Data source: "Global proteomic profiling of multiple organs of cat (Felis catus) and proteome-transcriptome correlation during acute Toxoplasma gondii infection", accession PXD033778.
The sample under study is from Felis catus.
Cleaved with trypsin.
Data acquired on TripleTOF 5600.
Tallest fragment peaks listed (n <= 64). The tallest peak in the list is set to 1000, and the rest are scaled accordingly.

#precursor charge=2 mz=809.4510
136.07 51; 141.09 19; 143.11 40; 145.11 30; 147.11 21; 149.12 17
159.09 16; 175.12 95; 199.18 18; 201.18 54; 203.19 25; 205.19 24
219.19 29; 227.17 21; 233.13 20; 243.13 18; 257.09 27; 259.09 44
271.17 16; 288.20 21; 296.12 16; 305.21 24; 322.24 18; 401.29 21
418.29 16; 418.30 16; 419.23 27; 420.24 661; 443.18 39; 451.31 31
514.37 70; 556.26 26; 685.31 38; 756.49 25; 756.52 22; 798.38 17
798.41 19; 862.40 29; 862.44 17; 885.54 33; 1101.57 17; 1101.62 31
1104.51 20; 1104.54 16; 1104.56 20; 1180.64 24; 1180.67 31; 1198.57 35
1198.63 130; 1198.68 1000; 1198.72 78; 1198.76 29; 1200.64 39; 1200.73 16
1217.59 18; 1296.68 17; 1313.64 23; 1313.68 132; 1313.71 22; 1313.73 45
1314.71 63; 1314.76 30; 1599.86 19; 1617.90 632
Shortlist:
#1 [+304.2054]-DPSEEIEILLR: 99%
PTMs: an iTRAQ 8-plex tag on the N-terminus | Molecular formula: C64[13C]7H120N17[15N]O24 | Precursor error: -3.3 ppm | Residues the ladder does not order: S3-E4, I6-E7
Fragment ions:
175.12	y1
288.20	y2
401.29	y3
514.37	y4
756.49	y6
885.54	y7
1101.62	y9
1198.68	y10
420.24	b1
862.40	b5
1104.54	b7
271.17	y2-NH3
1180.64	y10-H2O
1617.90	precursor
199.18	IL-CO internal
227.17	IL internal
243.13	EI internal
259.09	EE internal
443.18	PSEE internal
556.26	PSEEI internal
305.21	cleaved tag